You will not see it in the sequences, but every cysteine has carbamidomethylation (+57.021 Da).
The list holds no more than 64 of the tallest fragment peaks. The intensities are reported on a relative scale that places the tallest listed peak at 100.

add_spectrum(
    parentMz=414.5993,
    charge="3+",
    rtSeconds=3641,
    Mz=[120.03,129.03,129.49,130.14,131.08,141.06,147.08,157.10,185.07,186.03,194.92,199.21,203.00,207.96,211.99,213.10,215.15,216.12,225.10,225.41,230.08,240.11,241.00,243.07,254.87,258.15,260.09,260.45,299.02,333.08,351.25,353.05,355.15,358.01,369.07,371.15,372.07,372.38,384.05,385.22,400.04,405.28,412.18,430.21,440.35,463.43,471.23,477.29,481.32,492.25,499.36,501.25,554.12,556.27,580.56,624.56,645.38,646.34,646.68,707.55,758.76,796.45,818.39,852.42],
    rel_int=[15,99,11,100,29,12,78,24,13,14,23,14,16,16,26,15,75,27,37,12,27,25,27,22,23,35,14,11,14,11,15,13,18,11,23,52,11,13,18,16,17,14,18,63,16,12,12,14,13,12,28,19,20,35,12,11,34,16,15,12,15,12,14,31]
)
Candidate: EKLLQEKLLK
How sure: very likely, 90%
Formula: C57H104N14O16
Calculated monoisotopic mass: 1240.7755 Da
Mass error: +0.5 ppm
Matched intensity: 25%
Bond coverage: 5 of 9
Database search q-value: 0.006
Organism: Homo sapiens
Precursor neutral mass: 1240.776 Da
Labelled peaks: [(129.03, "y1-H2O"), (129.49, "b2++"), (147.08, "y1"), (186.03, "b3++"), (230.08, "a2"), (240.11, "b2-H2O"), (258.15, "b2"), (260.09, "y2"), (371.15, "b3 or b6++"), (501.25, "y4")]

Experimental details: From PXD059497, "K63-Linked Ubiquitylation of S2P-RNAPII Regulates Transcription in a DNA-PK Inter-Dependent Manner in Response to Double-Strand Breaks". Biological source: Homo sapiens. Sample conditions: strain: U2OS; material: cell lysate immunoprecipitate; treatment: untreated control; antibody: control IgG; extract: immunoprecipitation, on-bead digestion. Proteins were digested with trypsin. Instrument: Orbitrap Fusion Lumos, HCD. Expect fragment mass errors of up to 0.5 m/z.